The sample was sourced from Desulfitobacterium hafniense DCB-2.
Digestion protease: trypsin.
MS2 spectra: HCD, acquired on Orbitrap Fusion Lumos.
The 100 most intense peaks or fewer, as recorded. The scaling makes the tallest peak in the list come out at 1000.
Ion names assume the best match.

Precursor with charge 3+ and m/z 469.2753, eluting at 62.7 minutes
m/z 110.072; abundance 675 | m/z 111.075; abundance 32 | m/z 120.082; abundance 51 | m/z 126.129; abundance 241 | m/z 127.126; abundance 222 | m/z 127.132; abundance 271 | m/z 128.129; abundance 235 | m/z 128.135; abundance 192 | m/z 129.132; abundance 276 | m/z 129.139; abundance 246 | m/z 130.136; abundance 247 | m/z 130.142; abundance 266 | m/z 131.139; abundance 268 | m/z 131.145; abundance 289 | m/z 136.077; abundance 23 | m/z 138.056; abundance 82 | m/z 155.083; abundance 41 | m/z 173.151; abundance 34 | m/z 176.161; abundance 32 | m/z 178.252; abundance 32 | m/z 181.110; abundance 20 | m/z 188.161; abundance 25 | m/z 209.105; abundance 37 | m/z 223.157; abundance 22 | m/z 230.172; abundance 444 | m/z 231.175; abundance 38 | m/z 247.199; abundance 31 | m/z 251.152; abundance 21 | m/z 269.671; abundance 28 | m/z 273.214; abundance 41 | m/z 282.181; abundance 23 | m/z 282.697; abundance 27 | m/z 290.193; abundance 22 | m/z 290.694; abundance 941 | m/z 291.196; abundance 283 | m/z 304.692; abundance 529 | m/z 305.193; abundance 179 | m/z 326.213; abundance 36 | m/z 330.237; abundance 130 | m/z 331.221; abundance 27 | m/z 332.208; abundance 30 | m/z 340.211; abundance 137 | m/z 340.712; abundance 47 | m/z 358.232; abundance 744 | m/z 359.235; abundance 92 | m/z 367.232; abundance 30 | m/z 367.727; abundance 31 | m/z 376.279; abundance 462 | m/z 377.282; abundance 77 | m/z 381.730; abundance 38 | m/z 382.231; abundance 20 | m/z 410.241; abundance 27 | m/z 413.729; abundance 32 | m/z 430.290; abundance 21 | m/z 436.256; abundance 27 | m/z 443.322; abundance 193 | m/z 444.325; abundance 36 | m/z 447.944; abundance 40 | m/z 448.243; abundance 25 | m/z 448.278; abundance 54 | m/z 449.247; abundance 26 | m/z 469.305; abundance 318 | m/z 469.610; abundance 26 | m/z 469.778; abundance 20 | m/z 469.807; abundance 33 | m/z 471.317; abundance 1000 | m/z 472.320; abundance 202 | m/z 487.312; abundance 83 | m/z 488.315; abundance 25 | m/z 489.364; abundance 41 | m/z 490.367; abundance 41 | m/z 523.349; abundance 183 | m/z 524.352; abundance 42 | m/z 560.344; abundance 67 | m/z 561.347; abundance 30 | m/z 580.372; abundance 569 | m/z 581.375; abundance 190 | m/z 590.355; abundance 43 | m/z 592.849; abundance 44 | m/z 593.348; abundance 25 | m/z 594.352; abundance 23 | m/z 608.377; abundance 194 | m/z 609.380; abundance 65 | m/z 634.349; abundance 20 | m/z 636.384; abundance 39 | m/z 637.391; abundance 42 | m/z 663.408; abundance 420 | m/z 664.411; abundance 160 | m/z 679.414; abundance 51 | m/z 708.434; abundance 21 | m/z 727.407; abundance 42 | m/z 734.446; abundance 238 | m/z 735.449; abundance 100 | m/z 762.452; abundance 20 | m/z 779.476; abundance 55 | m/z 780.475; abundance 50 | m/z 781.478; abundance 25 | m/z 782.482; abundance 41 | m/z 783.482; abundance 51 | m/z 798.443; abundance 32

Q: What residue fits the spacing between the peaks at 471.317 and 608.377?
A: The spacing comes out at 137.060. That corresponds to histidine (H), residue mass 137.059.

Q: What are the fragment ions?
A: y1 +K(+229.16) = 376.28, y2 +F = 523.35, y3 +G = 580.37, y4 +M(+15.99) = 727.41, y5 +A = 798.44, b1 +(+229.16)-Q = 358.23, b2 +L = 471.32, b3 +H = 608.38, b3++ = 304.69, b4 +A = 679.41, b4++ = 340.21, b5++ +M(+15.99) = 413.73, y4-CH4SO = 663.41, y5-CH4SO = 734.45, b5-CH4SO = 762.45, a1 = 330.24, a2 = 443.32, prec-CH4SO+++ = 447.94, internal-HA-CO = 181.11, internal-HA = 209.11, internal-LH-CO = 223.16, internal-LH = 251.15, immonium H = 110.07, immonium F = 120.08, tag ion = 230.17, tag reporter = 126.13, tag reporter = 127.13, tag reporter = 127.13, tag reporter = 128.13, tag reporter = 128.14, tag reporter = 129.13, tag reporter = 129.14, tag reporter = 130.14, tag reporter = 130.14, tag reporter = 131.14, tag reporter = 131.15, immonium H isotope = 111.08, tag ion isotope = 231.18, b3++ isotope = 305.19, b4++ isotope = 340.71, b1 isotope = 359.24, y1 isotope = 377.28, a2 isotope = 444.33, prec-CH4SO+++ isotope = 448.28, b2 isotope = 472.32, y2 isotope = 524.35, y3 isotope = 581.38, b3 isotope = 609.38, y4-CH4SO isotope = 664.41, y5-CH4SO isotope = 735.45

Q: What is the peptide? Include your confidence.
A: (+229.16)-QLHAM(+15.99)GFK(+229.16) [confident]

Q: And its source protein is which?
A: Transcriptional regulator, PadR-like family (Dhaf_2172, B8FSJ5), residues 27 to 34.

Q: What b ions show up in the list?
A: b1, b2, b3, b4 and b5.

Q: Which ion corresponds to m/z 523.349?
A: The peak at m/z 523.349 is assigned to y2, which represents the last 2 residues (FK), charge 1+.

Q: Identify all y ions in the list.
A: y1, y2, y3, y4 and y5.